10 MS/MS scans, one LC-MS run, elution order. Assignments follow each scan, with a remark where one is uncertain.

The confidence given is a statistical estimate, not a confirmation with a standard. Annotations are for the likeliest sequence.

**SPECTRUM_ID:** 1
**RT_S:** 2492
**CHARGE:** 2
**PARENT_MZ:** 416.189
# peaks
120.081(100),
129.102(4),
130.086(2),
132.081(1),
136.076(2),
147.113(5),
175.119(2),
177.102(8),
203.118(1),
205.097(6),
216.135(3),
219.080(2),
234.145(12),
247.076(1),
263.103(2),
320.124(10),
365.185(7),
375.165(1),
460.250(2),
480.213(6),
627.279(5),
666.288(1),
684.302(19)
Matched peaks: 147.113 = y1 +K, 234.145 = y2 +S, 365.185 = y3 +M, 480.213 = y4 +D, 627.279 = y5 +F, 684.302 = y6 +G, 205.097 = b2 +FG, 129.102 = y1-H2O, 130.086 = y1-NH3, 216.135 = y2-H2O, 666.288 = y6-H2O, 177.102 = a2, 219.080 = int. MS, 247.076 = int. DM, 263.103 = int. FD, 320.124 = int. GFD, 120.081 = imm(F)
Proposed peptide: FGFDMSK - almost certain, 99%

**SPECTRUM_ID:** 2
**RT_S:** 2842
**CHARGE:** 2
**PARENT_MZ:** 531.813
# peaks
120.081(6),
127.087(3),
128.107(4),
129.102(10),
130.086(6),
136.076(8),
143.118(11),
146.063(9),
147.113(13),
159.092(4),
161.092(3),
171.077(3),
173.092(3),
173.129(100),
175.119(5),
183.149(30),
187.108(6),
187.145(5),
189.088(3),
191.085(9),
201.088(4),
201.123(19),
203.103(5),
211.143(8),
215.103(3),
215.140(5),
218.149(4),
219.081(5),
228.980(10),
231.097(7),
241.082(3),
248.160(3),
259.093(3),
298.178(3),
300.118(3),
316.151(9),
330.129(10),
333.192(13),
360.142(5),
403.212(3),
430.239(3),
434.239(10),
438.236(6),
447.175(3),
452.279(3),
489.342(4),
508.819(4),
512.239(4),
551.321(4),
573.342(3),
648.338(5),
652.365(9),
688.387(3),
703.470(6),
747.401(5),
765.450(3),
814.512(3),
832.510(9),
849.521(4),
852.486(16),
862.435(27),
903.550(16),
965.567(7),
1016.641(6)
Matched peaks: 147.113 = y1 +K, 218.149 = y2 +A, 438.236 = y4 +GY, 551.321 = y5 +L, 652.365 = y6 +T, 765.450 = y7 +I, 852.486 = y8 +S, 965.567 = y9 +L, 211.143 = b2 +PL, 298.178 = b3 +S, 129.102 = y1-H2O, 130.086 = y1-NH3, 201.123 = y2-NH3, 183.149 = a2, 136.076 = imm(Y)
Proposed peptide: PLSITLGYAK - almost certain, 99%

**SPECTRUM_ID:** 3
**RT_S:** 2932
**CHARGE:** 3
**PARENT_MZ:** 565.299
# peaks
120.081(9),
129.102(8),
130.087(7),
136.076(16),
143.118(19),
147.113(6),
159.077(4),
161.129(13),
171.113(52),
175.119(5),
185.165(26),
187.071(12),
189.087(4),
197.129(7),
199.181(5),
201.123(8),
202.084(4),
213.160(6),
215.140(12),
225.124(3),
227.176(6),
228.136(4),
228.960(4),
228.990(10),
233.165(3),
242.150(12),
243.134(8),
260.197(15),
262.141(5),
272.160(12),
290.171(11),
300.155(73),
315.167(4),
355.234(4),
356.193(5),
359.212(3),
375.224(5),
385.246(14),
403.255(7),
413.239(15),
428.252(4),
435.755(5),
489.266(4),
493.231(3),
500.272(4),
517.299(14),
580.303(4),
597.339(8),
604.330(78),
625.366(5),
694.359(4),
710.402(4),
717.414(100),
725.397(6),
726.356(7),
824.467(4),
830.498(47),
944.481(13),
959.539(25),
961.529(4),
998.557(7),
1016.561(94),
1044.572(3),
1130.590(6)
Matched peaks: none made
Proposed peptide: no confident match

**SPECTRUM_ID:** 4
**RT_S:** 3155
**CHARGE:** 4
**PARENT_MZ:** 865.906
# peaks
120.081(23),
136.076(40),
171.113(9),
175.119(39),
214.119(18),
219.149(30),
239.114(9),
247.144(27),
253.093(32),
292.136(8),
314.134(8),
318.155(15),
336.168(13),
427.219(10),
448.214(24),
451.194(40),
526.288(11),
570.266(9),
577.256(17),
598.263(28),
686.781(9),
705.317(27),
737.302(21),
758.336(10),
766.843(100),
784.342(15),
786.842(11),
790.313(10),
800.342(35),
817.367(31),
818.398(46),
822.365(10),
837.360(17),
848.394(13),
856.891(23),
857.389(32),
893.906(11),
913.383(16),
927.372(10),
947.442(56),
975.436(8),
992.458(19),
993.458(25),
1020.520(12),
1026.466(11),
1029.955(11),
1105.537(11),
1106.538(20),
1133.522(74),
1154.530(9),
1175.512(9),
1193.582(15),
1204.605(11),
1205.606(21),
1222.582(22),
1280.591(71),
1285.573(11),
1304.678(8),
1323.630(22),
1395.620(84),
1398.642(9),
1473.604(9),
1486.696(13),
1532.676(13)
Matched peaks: 175.119 = y1 +R, 790.313 = y8, 927.372 = y9 +H, 686.781 = y14²⁺, 1473.604 = y15 +T, 737.302 = y15²⁺, 786.842 = y16²⁺ +V, 837.360 = y17²⁺ +T, 893.906 = y18²⁺ +L, 975.436 = y19²⁺ +Y, 214.119 = b2 +VN, 1285.573 = b12, 136.076 = imm(Y)
Proposed peptide: VNVNTGDREDQGILYLTVTGTSAEHGDDGMT[Dehydrated]GR - less likely, 15% or VNVNTGDREDQGILYLTVTGTSAEHGDD[Dehydrated]GMTGR - less likely, 10% or VNVNTGDREDQGILYLTVTGTSAEHGD[Dehydrated]DGMTGR - less likely, 10%
Positional isomers that this scan does not fully resolve.

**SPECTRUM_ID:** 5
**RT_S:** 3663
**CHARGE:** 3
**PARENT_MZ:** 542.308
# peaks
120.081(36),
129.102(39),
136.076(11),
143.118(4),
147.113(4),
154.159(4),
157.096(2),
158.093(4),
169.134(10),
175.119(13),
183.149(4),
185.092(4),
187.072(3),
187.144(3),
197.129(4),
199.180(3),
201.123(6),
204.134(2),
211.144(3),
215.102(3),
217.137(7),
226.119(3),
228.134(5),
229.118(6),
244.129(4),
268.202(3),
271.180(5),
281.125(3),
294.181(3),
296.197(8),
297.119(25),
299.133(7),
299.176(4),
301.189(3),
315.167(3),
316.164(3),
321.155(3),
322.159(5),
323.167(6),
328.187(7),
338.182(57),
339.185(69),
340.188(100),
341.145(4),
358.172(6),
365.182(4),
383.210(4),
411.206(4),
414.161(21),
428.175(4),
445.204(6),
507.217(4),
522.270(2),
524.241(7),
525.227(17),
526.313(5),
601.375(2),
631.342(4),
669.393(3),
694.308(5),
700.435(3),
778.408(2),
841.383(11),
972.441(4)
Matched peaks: 147.113 = y1 +K, 204.134 = y2 +G, 631.342 = y7, 778.408 = y8 +F, 601.375 = b5, 301.189 = b5²⁺, 700.435 = b6 +V, 129.102 = y1-H2O, 120.081 = imm(F), 136.076 = imm(Y)
Proposed peptide: KPYVIVFFGVN[Deamidated]GVGK - about even, 40%

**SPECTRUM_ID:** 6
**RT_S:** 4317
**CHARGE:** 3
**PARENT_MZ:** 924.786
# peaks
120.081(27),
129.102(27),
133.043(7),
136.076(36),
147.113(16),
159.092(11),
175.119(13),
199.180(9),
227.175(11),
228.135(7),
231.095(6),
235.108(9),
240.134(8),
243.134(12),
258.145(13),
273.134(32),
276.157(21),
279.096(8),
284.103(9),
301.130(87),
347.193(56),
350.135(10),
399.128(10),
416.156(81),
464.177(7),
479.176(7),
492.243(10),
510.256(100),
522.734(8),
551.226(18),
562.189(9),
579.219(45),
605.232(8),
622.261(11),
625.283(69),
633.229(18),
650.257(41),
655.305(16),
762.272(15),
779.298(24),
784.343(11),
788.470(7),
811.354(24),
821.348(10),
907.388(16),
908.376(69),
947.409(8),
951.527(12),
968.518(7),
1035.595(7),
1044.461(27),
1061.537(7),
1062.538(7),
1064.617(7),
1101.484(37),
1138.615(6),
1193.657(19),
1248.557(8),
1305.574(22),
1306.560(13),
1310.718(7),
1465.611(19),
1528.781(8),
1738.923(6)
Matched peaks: 175.119 = y1 +R, 492.243 = y4 +SET, 655.305 = y5 +Y, 784.343 = y6 +E, 947.409 = y7 +Y, 1044.461 = y8 +P, 522.734 = y8²⁺, 1101.484 = y9 +G, 1248.557 = y10 +F, 1305.574 = y11 +G, 1465.611 = y12 +C[Carbamidomethyl], 788.470 = b8, 951.527 = b9 +Y, 1064.617 = b10 +L, 1193.657 = b11 +E, 120.081 = imm(F), 133.043 = imm(C(cam)), 136.076 = imm(Y)
Proposed peptide: KVGVGLAYYLEIC[Carbamidomethyl]GFGPYEYSETR as its M+1 isotope - almost certain, 99%

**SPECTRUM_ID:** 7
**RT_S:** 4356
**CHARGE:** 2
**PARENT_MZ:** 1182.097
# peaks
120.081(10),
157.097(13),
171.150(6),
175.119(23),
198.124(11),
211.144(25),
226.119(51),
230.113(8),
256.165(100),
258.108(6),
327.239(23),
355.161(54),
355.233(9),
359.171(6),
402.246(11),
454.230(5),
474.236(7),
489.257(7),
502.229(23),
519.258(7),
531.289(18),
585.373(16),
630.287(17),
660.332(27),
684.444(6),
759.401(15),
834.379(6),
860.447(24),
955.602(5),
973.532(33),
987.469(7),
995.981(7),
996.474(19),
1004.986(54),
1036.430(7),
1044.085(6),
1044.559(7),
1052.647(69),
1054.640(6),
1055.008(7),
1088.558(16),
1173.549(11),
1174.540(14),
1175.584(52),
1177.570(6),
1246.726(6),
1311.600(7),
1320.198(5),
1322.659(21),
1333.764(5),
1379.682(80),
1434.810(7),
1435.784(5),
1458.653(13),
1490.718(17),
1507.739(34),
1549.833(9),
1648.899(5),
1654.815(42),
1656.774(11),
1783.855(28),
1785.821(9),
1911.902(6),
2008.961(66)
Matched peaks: none made
Proposed peptide: unidentified

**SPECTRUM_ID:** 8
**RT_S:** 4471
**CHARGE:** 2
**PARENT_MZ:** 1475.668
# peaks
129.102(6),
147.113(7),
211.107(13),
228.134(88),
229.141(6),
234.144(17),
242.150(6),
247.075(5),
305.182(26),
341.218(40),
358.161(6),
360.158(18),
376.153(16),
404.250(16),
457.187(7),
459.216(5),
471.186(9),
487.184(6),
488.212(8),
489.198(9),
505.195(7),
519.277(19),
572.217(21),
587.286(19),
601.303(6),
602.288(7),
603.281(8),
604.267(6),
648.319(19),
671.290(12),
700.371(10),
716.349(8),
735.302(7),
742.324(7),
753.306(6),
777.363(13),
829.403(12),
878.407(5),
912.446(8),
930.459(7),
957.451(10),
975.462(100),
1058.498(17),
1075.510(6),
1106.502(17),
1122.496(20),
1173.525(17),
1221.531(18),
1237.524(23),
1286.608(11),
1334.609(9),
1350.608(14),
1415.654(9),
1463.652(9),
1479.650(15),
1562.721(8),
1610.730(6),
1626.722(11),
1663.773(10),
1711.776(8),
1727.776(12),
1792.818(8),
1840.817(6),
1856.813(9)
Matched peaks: 147.113 = y1 +K, 234.144 = y2 +S, 305.182 = y3 +A, 404.250 = y4 +V, 519.277 = y5 +D, 648.319 = y6 +E, 777.363 = y7 +E, 878.407 = y8 +T, 975.462 = y9 +P, 1122.496 = y10 +M[Oxidation], 1237.524 = y11 +D, 1350.608 = y12 +I, 1479.650 = y13 +E, 1626.722 = y14 +F, 1727.776 = y15 +T, 1856.813 = y16 +E, 228.134 = b2 +VQ, 341.218 = b3 +I, 587.286 = b5 +MD, 700.371 = b6 +L, 930.459 = b8 +ET, 129.102 = y1-H2O, 957.451 = y9-H2O, 1058.498 = y10-CH4SO, 1173.525 = y11-CH4SO, 1286.608 = y12-CH4SO, 1415.654 = y13-CH4SO, 1562.721 = y14-CH4SO, 1663.773 = y15-CH4SO, 1792.818 = y16-CH4SO, 211.107 = b2-NH3, 912.446 = b8-H2O, 1075.510 = b9-H2O, 242.150 = int. QI, 247.075 = int. MD, 358.161 = int. DLE, 360.158 = int. IMD, 376.153 = int. IDM[Oxidation], 489.198 = int. MDLE, 505.195 = int. EIDM[Oxidation], 572.217 = int. PTEED, 671.290 = int. PTEEDV
Proposed peptide: VQIMDLETYETFEIDM[Oxidation]PTEEDVASK as its M+1 isotope - almost certain, 99%

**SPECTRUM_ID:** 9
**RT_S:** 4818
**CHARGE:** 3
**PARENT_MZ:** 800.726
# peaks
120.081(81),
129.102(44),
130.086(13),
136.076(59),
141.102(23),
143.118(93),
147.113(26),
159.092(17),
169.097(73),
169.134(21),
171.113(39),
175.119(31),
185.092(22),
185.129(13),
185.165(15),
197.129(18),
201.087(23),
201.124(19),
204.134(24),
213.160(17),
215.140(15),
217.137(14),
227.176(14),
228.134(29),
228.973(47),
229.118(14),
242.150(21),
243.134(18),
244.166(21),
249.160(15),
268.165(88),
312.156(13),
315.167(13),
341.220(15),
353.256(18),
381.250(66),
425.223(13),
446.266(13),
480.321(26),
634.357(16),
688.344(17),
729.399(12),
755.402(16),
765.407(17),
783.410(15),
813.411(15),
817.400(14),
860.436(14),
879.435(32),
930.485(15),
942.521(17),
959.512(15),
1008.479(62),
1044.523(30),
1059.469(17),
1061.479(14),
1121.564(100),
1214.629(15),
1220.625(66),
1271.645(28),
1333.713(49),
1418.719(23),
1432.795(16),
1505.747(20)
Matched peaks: 147.113 = y1 +K, 425.223 = y3 +FM, 813.411 = y7, 1059.469 = y9 +DM, 729.399 = b7, 860.436 = b8 +M, 959.512 = b9 +V, 129.102 = y1-H2O, 130.086 = y1-NH3, 120.081 = imm(F), 136.076 = imm(Y)
Proposed peptide: NPGAIYLMVANPVDMMASVFMK as its M+1 isotope - more likely than not, 75%

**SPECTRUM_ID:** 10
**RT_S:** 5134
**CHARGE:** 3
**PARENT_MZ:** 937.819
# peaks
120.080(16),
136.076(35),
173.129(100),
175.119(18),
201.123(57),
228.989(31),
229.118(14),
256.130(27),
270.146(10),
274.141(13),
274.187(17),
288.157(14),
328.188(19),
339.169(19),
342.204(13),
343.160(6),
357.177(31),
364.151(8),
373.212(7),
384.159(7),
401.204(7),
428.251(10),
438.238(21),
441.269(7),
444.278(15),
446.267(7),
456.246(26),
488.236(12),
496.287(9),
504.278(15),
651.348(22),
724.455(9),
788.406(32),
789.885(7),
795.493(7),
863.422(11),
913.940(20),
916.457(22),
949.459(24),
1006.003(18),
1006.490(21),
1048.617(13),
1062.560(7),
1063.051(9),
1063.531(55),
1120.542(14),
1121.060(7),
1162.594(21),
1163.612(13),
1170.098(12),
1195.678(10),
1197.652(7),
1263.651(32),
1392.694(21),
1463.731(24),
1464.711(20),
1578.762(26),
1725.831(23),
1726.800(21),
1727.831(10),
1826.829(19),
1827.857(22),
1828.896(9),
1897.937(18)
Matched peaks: 1063.531 = y8, 1162.594 = y9 +V, 1263.651 = y10 +T, 1392.694 = y11 +E, 1463.731 = y12 +A, 1578.762 = y13 +D, 789.885 = y13²⁺, 1725.831 = y14 +F, 863.422 = y14²⁺, 913.940 = y15²⁺ +T, 1897.937 = y16 +A, 949.459 = y16²⁺, 1006.003 = y17²⁺ +L, 1062.560 = y18²⁺ +I, 201.123 = b2 +SI, 288.157 = b3 +S, 270.146 = b3-H2O, 357.177 = b4-H2O, 456.246 = b5-H2O, 173.129 = a2, 229.118 = int. DI, 441.269 = int. VDIL, 120.080 = imm(F)
Proposed peptide: SISSVVDILATFDAETVFQHFTE[Methyl]VK[Methyl] - less likely, 30%

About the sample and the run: Sample conditions: organism: Metallosphaera javensis; material: whole cells; treatment: none (host monoculture). The peptides come from proteins digested with trypsin. Peptides were fragmented with HCD and the spectra were recorded on Orbitrap Exploris 480.